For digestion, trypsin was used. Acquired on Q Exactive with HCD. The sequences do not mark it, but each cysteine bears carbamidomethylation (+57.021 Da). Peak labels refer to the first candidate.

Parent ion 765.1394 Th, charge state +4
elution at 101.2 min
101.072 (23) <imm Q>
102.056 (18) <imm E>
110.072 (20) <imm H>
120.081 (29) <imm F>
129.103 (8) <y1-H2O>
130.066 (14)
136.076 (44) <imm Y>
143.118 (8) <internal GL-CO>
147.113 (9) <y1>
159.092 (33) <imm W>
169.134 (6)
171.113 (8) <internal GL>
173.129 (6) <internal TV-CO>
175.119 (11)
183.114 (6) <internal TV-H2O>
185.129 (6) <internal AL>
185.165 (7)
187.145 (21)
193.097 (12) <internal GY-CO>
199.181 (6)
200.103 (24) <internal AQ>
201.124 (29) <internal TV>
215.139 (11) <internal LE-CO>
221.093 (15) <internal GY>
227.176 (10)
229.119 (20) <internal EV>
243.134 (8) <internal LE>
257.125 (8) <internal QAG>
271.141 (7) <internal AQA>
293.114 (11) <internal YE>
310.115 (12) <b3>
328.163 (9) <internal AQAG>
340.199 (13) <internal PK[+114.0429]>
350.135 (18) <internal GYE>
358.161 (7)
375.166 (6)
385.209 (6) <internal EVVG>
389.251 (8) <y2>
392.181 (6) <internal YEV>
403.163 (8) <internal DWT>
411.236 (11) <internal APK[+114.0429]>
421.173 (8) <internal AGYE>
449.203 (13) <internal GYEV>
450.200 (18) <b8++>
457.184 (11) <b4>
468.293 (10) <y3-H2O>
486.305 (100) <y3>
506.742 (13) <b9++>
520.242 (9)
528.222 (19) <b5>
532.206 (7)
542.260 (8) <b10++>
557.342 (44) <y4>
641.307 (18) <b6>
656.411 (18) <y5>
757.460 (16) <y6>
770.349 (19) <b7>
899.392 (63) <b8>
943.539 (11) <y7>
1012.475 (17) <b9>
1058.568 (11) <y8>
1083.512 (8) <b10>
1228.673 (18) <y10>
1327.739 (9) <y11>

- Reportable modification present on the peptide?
  Yes, it has a diglycine remnant of ubiquitin on K26.

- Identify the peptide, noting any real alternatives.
  DGHFALEELAQAGYEVVGLDWTVAPK[+114.0429]K
Match probability: 99%
Also possible: none close

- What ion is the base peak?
  mz=486.305; ion=y3; description=the last 3 residues (PKK), charge 1+

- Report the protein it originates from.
  Uroporphyrinogen decarboxylase (UROD, P06132), residues 264 to 290.

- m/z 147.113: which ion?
  The annotation at m/z 147.113 is y1, which stands for the last residue (K), charge 1+.